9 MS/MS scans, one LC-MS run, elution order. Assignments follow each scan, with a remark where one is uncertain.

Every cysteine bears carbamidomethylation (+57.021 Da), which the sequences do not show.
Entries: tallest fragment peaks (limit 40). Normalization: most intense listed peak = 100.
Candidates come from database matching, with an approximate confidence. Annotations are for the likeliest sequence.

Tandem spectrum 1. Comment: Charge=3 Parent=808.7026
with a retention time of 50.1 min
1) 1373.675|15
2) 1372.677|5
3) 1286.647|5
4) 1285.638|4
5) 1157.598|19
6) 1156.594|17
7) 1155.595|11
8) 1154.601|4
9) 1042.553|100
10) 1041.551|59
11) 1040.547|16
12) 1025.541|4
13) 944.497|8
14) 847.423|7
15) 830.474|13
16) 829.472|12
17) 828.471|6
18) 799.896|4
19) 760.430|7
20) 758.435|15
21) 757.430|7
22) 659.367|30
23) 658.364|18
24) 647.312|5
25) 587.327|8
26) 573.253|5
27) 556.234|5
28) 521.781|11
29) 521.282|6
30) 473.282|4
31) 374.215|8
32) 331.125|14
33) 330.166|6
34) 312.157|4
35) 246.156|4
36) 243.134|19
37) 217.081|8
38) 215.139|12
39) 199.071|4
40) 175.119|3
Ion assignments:
mz,ion
175.119,y1+
647.312,y6+
847.423,y8+
Best match: LLTNDGSNGESGESSQSINDAATR picked at isotope +1
Confidence: 55%

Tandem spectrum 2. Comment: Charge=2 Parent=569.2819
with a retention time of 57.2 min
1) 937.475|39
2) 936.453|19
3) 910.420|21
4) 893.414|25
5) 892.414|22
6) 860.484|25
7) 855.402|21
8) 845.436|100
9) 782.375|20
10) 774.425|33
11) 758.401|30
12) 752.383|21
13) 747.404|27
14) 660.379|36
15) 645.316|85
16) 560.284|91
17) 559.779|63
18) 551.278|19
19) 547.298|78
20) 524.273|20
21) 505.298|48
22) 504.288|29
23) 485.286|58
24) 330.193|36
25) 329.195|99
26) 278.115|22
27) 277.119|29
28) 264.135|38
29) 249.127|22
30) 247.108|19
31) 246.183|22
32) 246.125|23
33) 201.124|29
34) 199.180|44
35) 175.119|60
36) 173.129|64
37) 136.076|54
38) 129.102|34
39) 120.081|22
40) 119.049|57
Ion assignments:
mz,ion
175.119,y1+
329.195,y3+
485.286,y5+
645.316,y6+
758.401,y7+
845.436,y8+
264.135,a2+
559.779,parent-H2O++
136.076,Imm-Y
560.284,parent-H2O++ 13C
Best match: QYSLCGVPGR picked at isotope +1
Confidence: 99%
Mods: only the fixed ones; Chemical formula: C48H77N15O15S

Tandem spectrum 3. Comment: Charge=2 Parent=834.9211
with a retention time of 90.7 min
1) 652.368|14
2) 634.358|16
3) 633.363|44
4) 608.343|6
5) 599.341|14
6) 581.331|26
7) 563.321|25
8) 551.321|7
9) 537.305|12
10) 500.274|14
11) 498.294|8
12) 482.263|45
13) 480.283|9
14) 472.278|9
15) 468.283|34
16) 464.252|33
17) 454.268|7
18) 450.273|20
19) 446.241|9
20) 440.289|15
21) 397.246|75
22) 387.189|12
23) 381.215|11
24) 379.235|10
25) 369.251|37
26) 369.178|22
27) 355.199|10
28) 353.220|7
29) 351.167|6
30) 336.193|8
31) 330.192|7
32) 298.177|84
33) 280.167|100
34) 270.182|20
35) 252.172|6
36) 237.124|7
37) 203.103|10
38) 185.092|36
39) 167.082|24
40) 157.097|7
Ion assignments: no assignments
Best match: FAAAGVTVIDNSSAW(+3.99)R
Confidence: 25%

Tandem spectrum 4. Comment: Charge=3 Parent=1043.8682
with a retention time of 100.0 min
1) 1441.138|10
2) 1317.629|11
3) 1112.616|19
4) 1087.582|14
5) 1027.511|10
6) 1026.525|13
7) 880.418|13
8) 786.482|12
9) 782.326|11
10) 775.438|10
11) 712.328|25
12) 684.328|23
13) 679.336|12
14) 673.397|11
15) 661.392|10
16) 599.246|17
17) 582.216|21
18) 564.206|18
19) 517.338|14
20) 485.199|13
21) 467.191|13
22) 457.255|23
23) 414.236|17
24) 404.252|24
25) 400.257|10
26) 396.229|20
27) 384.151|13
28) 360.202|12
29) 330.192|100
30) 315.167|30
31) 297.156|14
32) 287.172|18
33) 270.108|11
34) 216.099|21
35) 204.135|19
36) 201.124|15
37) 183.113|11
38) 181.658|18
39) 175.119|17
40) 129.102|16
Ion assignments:
mz,ion
204.135,y2+
404.252,y4+
517.338,y5+
1112.616,y12+
201.124,b2+
129.102,y1-H2O+
183.113,b2-H2O+
Best match: ISAGVVVGDGSDVGGGASIM(+15.99)GTLSGGGTHVISIGK picked at isotope +1
Confidence: 60%

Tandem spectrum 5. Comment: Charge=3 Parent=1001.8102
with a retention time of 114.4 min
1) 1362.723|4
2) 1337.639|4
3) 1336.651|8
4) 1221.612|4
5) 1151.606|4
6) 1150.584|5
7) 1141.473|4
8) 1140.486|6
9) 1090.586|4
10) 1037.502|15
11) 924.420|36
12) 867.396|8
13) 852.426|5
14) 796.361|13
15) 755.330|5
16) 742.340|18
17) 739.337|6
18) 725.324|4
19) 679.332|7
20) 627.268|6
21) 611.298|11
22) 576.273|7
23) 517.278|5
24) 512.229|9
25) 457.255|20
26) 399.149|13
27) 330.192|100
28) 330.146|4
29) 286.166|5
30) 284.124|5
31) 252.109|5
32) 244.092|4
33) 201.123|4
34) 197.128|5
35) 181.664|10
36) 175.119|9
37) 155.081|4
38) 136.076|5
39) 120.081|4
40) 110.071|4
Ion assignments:
mz,ion
175.119,y1+
576.273,y6+
739.337,y7+
796.361,y8+
867.396,y9+
924.420,y10+
1037.502,y11+
1150.584,y12+
1221.612,y13+
1336.651,y14+
252.109,b2+
399.149,b3+
512.229,b4+
611.298,b5+
742.340,b6+
1140.486,b10+
244.092,int(DQ)
284.124,int(PDA)
110.071,Imm-H
136.076,Imm-Y
Best match: NHM(+15.99)IVMPDADLDQAVDALIGAGYGSAGER picked at isotope +1
Confidence: 98%
Mods: oxidation on M3; Chemical formula: C126H200N36O45S2

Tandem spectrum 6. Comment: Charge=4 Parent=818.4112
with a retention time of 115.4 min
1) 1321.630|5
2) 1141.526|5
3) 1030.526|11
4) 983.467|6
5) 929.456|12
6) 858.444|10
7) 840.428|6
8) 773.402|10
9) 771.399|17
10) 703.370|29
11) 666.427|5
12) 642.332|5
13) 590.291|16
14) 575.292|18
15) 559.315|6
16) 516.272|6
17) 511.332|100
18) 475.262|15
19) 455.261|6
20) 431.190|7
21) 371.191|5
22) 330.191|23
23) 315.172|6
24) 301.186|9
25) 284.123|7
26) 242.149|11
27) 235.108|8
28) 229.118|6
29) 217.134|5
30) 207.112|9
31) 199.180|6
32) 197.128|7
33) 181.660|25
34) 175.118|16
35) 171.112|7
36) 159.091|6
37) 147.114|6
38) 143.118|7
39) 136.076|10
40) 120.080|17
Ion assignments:
mz,ion
175.118,y1+
475.262,y4+
590.291,y5+
703.370,y6+
171.112,b2+
242.149,b3+
455.261,b5+
143.118,a2+
371.191,int(IEQ)
Best match: VAAVNAVIEQSNAMADHVGATAMSNIIDATQR picked at isotope +2
Confidence: 55%

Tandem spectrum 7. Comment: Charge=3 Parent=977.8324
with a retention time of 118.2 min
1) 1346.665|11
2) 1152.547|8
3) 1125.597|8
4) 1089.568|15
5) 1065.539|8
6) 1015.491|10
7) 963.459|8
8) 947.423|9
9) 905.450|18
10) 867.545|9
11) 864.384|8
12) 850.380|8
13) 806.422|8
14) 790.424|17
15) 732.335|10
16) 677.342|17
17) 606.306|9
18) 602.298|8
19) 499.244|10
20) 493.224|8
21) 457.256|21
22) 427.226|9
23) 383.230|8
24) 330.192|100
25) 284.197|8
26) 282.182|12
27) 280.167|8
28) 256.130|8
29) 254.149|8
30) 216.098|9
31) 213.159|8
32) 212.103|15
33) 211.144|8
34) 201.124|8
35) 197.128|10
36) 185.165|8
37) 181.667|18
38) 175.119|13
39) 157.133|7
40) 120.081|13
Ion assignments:
mz,ion
175.119,y1+
493.224,y4+
606.306,y5+
677.342,y6+
790.424,y7+
905.450,y8+
1089.568,y10+
1346.665,y12+
213.159,b2+
284.197,b3+
850.380,b8+
963.459,b9+
185.165,a2+
Best match: VLAYGDCAIIPNPTVEQLADIAICSAR picked at isotope +1
Confidence: 90%
Mods: only the fixed ones; Chemical formula: C127H208N34O41S2

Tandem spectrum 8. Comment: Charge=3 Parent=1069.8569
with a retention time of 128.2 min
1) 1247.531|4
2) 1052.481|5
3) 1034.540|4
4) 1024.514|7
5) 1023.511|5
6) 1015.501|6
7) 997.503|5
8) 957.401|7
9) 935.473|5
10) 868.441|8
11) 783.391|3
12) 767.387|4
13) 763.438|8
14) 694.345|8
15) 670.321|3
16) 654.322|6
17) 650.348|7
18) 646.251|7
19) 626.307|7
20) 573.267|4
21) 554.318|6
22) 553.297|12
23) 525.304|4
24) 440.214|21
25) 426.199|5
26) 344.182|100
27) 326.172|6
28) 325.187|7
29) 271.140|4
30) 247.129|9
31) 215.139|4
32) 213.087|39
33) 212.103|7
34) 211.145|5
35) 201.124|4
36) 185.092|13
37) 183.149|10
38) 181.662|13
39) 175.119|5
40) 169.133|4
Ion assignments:
mz,ion
175.119,y1+
626.307,y6+
1247.531,y11+
Best match: AVAGAPWPPELAADVAAVTTADFEMVAAGHDR picked at isotope +1
Confidence: 35%
Lower-ranked matches: AGLPADELTATVQRFNAFARSGVDEDYHR picked at isotope +1 [25%]
The evidence is split between these peptides.

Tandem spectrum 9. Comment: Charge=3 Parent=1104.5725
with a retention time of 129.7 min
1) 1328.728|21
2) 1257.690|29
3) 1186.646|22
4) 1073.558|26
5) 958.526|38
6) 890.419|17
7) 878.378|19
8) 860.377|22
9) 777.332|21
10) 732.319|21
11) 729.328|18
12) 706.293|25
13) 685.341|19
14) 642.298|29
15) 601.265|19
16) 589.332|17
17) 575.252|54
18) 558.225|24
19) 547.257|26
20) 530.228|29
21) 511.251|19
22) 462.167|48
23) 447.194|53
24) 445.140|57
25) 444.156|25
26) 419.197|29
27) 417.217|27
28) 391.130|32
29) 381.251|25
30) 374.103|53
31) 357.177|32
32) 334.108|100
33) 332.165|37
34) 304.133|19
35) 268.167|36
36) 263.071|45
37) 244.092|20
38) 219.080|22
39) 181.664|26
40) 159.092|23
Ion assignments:
mz,ion
589.332,y5+
958.526,y9+
1073.558,y10+
1186.646,y11+
1257.690,y12+
1328.728,y13+
332.165,b3+
685.341,b8+
268.167,b3-CH4SO+
159.092,Imm-W
Best match: LM(+15.99)AGAGPAPMLAAAAGWQTLSAALDAQAVELTAR picked at isotope +1
Confidence: 55%

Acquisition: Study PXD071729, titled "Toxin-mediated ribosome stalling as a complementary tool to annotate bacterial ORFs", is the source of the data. Species of origin: Mycobacterium tuberculosis H37Rv. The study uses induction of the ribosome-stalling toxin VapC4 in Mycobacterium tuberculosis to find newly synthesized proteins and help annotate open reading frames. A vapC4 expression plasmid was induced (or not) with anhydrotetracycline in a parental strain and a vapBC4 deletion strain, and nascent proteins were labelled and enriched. Proteins were subjected to digestion with trypsin. Run on Orbitrap Eclipse.